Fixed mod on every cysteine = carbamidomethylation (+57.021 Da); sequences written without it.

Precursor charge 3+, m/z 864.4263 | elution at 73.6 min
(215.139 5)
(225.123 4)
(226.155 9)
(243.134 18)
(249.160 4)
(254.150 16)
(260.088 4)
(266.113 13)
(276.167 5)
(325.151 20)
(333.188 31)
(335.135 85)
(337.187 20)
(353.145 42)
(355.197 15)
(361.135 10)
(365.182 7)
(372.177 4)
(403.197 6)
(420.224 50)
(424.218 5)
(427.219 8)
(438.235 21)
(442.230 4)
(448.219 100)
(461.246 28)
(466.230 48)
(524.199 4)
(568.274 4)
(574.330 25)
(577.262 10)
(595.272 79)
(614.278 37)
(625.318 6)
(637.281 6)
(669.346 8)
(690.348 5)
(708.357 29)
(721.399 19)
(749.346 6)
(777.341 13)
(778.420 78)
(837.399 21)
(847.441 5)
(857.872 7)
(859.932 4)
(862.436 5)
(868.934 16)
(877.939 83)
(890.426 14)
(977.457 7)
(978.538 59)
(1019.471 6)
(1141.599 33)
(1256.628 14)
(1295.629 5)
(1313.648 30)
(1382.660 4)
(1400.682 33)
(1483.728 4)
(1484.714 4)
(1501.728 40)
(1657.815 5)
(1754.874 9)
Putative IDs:
1) [Gln->pyro-Glu]-QGPSLELEPGVTSGDYLSGFLQGTR | firm
Mods: cyclisation to pyroglutamate on the N-terminus; Mass error: +0.8 ppm; Bonds covered: 19 of 24; Protein: Glucose-6-phosphate isomerase (pgi, P52983); Protein positions: 378-402; Order not fixed by the main ion series: Q1-P3, G10-V11, L17-S18, T24-R25
Marked peaks: 448.22 = b5-H2O; 335.14 = b4-H2O; 877.94 = y17^2; 595.27 = b6; 778.42 = y7; 978.54 = y9; 466.23 = b5; 353.15 = b4; 1501.73 = y14; 1400.68 = y13; 1141.60 = y10; 333.19 = y3; 1313.65 = y12; 708.36 = b7; 461.25 = y4; 574.33 = y5; 438.24 = a5; 837.40 = b8; 325.15 = a4; 721.40 = y6; 243.13 = int(LE); 868.93 = y17-H2O^2; 254.15 = int(PGV); 355.20 = int(GPSL); 1256.63 = y11; 266.11 = b3; 577.26 = b6-H2O; 361.14 = int(TSGD); 1754.87 = y17; 427.22 = int(PSLE); 669.35 = int(PSLELE); 215.14 = int(LE-CO); 847.44 = y8-H2O; 1657.82 = y16; 276.17 = y2; 690.35 = b7-H2O; 1295.63 = y12-H2O; 260.09 = int(SGD); 225.12 = int(LE-H2O); 442.23 = int(PGVTS); 1382.66 = y13-H2O; 1484.71 = y14-NH3; 372.18 = int(ELE); 1483.73 = y14-H2O

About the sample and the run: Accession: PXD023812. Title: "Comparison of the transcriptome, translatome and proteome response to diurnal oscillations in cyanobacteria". Organism(s): Synechocystis sp. PCC 6803 substr. GT-I. The sample: strain: PCC 6803 substrain GT-I; material: cells; medium: BG-11; setting: turbidostat photobioreactor, artificial day-night light regime, 7% CO2. Digestion of the proteins employed trypsin. How were the spectra acquired? On Q Exactive HF, using HCD.